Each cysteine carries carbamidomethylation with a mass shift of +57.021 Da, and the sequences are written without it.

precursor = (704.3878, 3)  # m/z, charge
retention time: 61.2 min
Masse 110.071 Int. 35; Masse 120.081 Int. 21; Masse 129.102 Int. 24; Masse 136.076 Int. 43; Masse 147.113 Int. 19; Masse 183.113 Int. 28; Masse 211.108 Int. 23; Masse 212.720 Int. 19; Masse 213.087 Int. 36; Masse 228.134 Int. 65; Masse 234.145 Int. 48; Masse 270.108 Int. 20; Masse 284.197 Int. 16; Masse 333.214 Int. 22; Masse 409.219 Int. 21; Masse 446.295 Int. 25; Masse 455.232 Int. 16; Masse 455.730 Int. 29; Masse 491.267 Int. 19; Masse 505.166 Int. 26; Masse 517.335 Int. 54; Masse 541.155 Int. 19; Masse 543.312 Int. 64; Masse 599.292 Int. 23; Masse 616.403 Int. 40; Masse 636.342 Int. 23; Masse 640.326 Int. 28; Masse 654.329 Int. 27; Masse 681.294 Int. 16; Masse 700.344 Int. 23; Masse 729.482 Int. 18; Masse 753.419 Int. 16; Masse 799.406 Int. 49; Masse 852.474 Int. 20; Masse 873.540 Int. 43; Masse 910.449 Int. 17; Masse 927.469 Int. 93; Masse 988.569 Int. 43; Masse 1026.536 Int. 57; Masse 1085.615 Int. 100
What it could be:
#1 LNTVAHYQVPDGSLVALVSK - 99%
Mods: none
Formula: C95H155N25O29
Theoretical neutral mass: 2110.1423 Da
Mass error: -0.3 ppm
Intensity explained: 79%
Fragment assignments:
110.071	H immonium
129.102	y1-H2O
136.076	Y immonium
147.113	y1
211.108	b2-NH3
213.087	internal PD
228.134	b2
234.145	y2
270.108	internal PDG
284.197	internal LVA
333.214	y3
409.219	internal TVAH
446.295	y4
455.232	b8-H2O²⁺
455.730	b8-NH3²⁺
517.335	y5
543.312	y11²⁺
616.403	y6
636.342	b6
729.482	y7
799.406	b7
873.540	y9
910.449	b8-NH3
927.469	b8
988.569	y10
1026.536	b9
1085.615	y11

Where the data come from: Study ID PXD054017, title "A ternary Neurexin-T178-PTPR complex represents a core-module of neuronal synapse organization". The study's record names Mus musculus and Rattus norvegicus. The digesting enzyme was trypsin.